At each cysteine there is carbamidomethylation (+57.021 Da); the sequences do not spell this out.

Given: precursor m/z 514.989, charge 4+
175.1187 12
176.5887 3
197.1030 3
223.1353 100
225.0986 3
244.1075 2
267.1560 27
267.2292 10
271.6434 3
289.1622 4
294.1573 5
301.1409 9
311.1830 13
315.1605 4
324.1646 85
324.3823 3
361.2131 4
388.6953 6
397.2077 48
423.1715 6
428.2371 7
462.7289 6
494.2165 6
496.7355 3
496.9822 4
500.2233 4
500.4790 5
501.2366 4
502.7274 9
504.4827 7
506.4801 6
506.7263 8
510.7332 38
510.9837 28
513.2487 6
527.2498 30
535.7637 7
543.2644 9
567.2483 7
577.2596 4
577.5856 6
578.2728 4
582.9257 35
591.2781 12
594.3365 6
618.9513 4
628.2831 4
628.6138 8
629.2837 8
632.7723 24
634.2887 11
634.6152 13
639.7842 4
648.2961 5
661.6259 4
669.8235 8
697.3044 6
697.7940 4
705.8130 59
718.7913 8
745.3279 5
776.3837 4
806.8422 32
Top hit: GPRPGRGDMEQNDSDNRR
P(correct): 0.99
Elemental formula: C78H129N33O31S | Intensity explained: 76% | Bonds covered: 10 of 17 | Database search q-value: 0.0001 | Protein: Ras GTPase-activating protein-binding protein 2 (G3bp2, P97379) | Taxon: Mus musculus
Peak assignments: {"175.12": "y1", "223.14": "y3^2+", "271.64": "y4-18^2+", "294.16": "b3-17", "311.18": "b3", "315.16": "y5-18^2+", "324.16": "y5^2+", "388.70": "b8-17^2+", "397.21": "b8^2+", "428.24": "y3-17", "462.73": "b9^2+", "494.22": "y8-17^2+", "502.73": "y8^2+", "510.73": "parent-17^4+", "510.98": "parent-17^4+ iso1", "527.25": "b10^2+", "543.26": "y4-17", "567.25": "y9^2+", "582.93": "y15^3+", "591.28": "b11^2+", "628.28": "b17^3+", "628.61": "b17^3+ iso1", "632.77": "y10^2+", "639.78": "b12-17^2+", "648.30": "b12^2+", "697.30": "b13-17^2+", "705.81": "b13^2+", "718.79": "y12^2+", "745.33": "y6-17", "776.38": "b8-17", "806.84": "b15^2+"}

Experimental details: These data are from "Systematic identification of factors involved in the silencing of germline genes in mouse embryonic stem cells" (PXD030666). The sample was obtained from Mus musculus. Sample details: material: embryonic stem cells; genotype: Usp7 knockout; treatment: anti-USP7 immunoprecipitation; extract: USP7 immunoprecipitate. Cleaved with trypsin. The measurements were made on Q Exactive Plus.